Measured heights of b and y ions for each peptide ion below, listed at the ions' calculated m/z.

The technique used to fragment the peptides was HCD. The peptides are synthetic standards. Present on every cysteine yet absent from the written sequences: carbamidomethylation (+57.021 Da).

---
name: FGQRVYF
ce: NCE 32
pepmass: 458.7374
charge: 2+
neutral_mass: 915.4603
mass: [166.086,205.097,245.132,329.150,489.257,584.319,588.325,712.378,751.389,769.399]
abundance: [50.0,7.0,4.0,10.0,33.0,9.0,26.0,23.0,23.0,100.0]
assignment: ["y1","b2","b4^2","y2","b4","y4","b5","y5","b6","y6"]

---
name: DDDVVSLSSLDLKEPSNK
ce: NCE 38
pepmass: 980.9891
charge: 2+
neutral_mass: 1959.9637
mass: [147.113,231.061,261.156,346.088,348.188,445.157,445.241,544.225,574.283,702.378,815.462,930.489,1043.573,1130.605,1217.637,1330.721,1417.753]
abundance: [3.0,22.0,6.0,100.0,5.0,24.0,34.0,3.0,8.0,8.0,8.0,3.0,1.0,2.0,8.0,1.0,6.0]
assignment: ["y1","b2","y2","b3","y3","b4","y4","b5","y5","y6","y7","y8","y9","y10","y11","y12","y13"]

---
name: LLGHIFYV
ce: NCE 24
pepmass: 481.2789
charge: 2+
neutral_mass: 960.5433
mass: [118.086,227.175,281.150,341.208,421.256,422.739,534.340,681.408,735.382,844.472,848.466]
abundance: [67.0,13.0,60.0,10.0,8.0,7.0,11.0,88.0,39.0,100.0,15.0]
assignment: ["y1","b2","y2","b6^2","b4","b7^2","b5","b6","y6","b7","y7"]

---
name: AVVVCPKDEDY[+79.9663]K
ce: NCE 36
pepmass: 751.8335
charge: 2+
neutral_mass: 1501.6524
mass: [147.113,171.113,270.181,369.250,390.142,439.171,487.697,505.169,567.712,617.247,634.212,666.781,749.239,869.455,877.334,974.387,1113.525,1134.417,1233.486,1332.554]
abundance: [23.0,82.0,95.0,17.0,67.0,3.0,9.0,13.0,32.0,10.0,18.0,20.0,25.0,3.0,17.0,100.0,3.0,37.0,31.0,11.0]
assignment: ["y1","b2","b3","b4","y2","y6^2","y7^2","y3","y8^2","y9^2","y4","y10^2","y5","b8","y6","y7","b10","y8","y9","y10"]

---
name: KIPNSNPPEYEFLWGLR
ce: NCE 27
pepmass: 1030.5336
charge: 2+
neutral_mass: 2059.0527
mass: [175.119,242.186,345.224,453.282,531.304,540.314,644.388,654.357,703.859,751.410,791.456,909.944,920.499,966.486,1083.562,1309.658,1406.710,1520.753,1607.785,1818.881]
abundance: [3.7,2.5,6.2,1.2,4.9,2.5,2.5,11.1,27.1,1.2,3.7,100.0,3.7,7.4,4.9,12.3,46.9,4.9,4.9,4.9]
assignment: ["y1","b2","y3","b4","y4","b5","y5","b6","y11^2","b7","y6","y15^2","y7","y16^2","y8","y10","y11","y12","y13","y15"]

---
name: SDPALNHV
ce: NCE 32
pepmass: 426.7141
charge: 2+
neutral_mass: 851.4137
mass: [118.086,203.066,255.145,300.119,325.685,369.188,383.198,482.272,553.309,650.362]
abundance: [5.0,21.0,38.0,2.0,100.0,21.0,3.0,29.0,64.0,35.0]
assignment: ["y1","b2","y2","b3","y6^2","y3","y7^2","y4","y5","y6"]